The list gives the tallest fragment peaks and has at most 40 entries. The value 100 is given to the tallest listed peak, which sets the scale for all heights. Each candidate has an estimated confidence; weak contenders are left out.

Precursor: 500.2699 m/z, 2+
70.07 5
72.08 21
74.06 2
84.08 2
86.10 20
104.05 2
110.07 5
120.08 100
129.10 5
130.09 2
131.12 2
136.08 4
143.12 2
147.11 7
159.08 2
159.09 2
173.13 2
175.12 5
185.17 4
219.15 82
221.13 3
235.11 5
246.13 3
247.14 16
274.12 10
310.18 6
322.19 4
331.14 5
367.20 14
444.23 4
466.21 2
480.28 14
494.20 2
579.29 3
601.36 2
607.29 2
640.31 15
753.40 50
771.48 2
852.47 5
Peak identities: y1 = 147.11, y2 = 310.18, y3 = 367.20, y4 = 480.28, y5 = 640.31, y6 = 753.40, y7 = 852.47, b2 = 247.14, y1-H2O = 129.10, y1-NH3 = 130.09, a2 = 219.15, int. LC[Carbamidomethyl]-CO = 246.13, int. LC[Carbamidomethyl] = 274.12, int. C[Carbamidomethyl]LG = 331.14, int. LC[Carbamidomethyl]LG = 444.23, int. C[Carbamidomethyl]LGY = 494.20, immonium V = 72.08, immonium K-NH3 = 84.08, immonium L/I = 86.10, immonium F = 120.08, immonium Y = 136.08
Best hit: FVLC[Carbamidomethyl]LGYK
Assignment confidence: firm, 99%
Calculated monoisotopic mass: 998.5259 Da
Share of listed intensity explained: 87%
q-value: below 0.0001
Order not fixed by the main ion series: none

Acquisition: The sample was obtained from Frankia alni ACN14a. Experimental condition: strain: ACN14a. Proteolysis was carried out with trypsin. The measurements were made on Q Exactive.